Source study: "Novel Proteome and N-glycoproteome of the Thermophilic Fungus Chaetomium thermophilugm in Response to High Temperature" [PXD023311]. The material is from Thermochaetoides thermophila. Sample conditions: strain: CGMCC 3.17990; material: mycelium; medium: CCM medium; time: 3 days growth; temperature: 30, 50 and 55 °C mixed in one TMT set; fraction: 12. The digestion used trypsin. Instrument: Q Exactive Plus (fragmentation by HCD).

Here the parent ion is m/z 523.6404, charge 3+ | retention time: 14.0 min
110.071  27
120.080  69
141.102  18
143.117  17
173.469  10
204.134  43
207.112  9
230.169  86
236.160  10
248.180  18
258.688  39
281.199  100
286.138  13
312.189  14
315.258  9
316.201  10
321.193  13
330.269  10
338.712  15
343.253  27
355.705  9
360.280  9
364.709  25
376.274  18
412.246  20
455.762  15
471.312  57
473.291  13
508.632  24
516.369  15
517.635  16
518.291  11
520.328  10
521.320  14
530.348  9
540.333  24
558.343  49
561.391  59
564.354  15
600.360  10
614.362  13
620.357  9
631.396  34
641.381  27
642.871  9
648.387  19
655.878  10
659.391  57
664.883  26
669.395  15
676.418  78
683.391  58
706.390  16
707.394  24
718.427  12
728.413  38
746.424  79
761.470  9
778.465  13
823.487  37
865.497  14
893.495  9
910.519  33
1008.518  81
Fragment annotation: y5 (823.487), y5²⁺ (412.246), y6 +S (910.519), y6²⁺ (455.762), b3 +[+42.0106]-TK[+229.1629]G (558.343), b4 +T (659.391), b5 +S (746.424), y6-NH3 (893.495), b3-H2O (540.333), b4-H2O (641.381), b4-H2O²⁺ (321.193), b5-H2O (728.413), b5-H2O²⁺ (364.709), a3 (530.348), precursor-H2O³⁺ (517.635), F immonium (120.080), whole tag (230.169)
ID: [+42.0106]-TK[+229.1629]GTSSFGK[+229.1629]R
Conf.: 0.55
Alternatives: [+42.0106]-TK[+229.1629]GTSFSGK[+229.1629]R - 0.05
Two adjacent residues could be the other way round.